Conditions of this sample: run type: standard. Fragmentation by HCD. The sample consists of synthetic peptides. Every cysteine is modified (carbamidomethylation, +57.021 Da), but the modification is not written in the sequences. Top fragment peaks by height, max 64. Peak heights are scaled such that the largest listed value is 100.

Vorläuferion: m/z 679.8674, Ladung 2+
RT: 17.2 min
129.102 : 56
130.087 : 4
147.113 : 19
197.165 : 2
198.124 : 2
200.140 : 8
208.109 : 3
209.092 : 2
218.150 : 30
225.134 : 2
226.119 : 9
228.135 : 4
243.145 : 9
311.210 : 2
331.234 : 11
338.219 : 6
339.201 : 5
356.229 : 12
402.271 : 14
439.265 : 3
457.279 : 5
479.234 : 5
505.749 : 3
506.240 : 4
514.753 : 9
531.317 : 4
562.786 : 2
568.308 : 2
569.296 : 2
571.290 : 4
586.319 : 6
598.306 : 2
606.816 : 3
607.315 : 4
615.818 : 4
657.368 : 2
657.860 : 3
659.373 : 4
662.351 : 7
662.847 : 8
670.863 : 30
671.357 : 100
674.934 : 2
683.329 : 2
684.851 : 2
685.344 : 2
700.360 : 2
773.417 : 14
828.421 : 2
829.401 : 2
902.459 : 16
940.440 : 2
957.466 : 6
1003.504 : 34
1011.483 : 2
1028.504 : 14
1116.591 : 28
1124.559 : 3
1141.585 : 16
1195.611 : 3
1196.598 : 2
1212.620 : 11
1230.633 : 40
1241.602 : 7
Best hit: KNLTENQEALAK
Est. probability: 0.99
Mods: none
Chemical formula: C57H99N17O21
Calculated mass: 1357.7201 Da
Intensity explained: 92%
Cleavages seen: 11 of 11
Neutral mass: 1357.720 Da
Identified fragments:
129.102 → y1-H2O
130.087 → y1-NH3
147.113 → y1
200.140 → y2-H2O
218.150 → y2
225.134 → b2-H2O
226.119 → b2-NH3
228.135 → internal NL
243.145 → b2
331.234 → y3
338.219 → b3-H2O
339.201 → b3-NH3
356.229 → b3
402.271 → y4
439.265 → b4-H2O
457.279 → b4
479.234 → b8(2+)
505.749 → b9-H2O(2+)
506.240 → b9-NH3(2+)
514.753 → b9(2+)
531.317 → y5
562.786 → b10-NH3(2+)
568.308 → b5-H2O
569.296 → b5-NH3
571.290 → b10(2+)
586.319 → b5
598.306 → b11-NH3(2+)
606.816 → b11(2+)
607.315 → b11(2+) isotope
615.818 → y11(2+)
659.373 → y6
670.863 → parent-H2O(2+)
671.357 → parent-NH3(2+)
683.329 → b6-NH3
700.360 → b6
773.417 → y7
828.421 → b7
902.459 → y8
940.440 → b8-NH3
957.466 → b8
1003.504 → y9
1011.483 → b9-NH3
1028.504 → b9
1116.591 → y10
1124.559 → b10-NH3
1141.585 → b10
1212.620 → b11
1230.633 → y11